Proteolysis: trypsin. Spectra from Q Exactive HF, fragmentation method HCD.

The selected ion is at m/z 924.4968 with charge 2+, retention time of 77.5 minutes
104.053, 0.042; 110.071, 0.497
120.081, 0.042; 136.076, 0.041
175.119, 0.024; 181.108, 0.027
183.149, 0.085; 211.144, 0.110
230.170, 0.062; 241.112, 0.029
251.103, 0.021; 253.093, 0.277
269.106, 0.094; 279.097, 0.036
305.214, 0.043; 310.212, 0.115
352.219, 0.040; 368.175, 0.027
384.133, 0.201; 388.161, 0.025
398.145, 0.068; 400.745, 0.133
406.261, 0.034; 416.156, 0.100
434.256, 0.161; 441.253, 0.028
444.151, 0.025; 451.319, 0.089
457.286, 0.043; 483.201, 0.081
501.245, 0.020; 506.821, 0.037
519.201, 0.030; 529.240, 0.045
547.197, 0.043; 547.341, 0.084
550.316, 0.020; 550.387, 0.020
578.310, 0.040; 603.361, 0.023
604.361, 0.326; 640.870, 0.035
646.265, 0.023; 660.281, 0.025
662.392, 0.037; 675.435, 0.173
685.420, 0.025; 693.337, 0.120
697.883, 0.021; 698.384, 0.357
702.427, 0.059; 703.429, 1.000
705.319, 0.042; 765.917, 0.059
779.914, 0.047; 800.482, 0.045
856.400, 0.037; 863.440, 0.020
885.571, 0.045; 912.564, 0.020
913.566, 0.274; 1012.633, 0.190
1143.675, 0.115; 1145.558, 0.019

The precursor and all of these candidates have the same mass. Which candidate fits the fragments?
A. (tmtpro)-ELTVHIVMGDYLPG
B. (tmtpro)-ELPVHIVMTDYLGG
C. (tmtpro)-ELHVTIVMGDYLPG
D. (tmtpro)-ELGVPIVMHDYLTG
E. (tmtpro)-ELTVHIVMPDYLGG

Answer: D
b and y ions with a match: 2 for A, 2 for B, 2 for C, 13 for D and 2 for E.

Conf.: confident, 99%
Ion assignments:
705.319 → y6
1145.558 → y10
434.256 → b1
547.341 → b2
604.361 → b3
703.429 → b4
800.482 → b5
913.566 → b6
1012.633 → b7
1143.675 → b8
640.870 → b9++
698.384 → b10++
779.914 → b11++
685.420 → b4-H2O
406.261 → a1
675.435 → a4
885.571 → a6
183.149 → internal-PI-CO
211.144 → internal-PI
241.112 → internal-MH-CO
251.103 → internal-DY-CO
253.093 → internal-HD
269.106 → internal-MH
279.097 → internal-DY
310.212 → internal-VPI
368.175 → internal-VMH
384.133 → internal-MHD
416.156 → internal-HDY
441.253 → internal-PIVM
483.201 → internal-VMHD
529.240 → internal-HDYL
547.197 → internal-MHDY
578.310 → internal-PIVMH
693.337 → internal-PIVMHD
104.053 → Imm-M
110.071 → Imm-H
136.076 → Imm-Y
305.214 → intact tag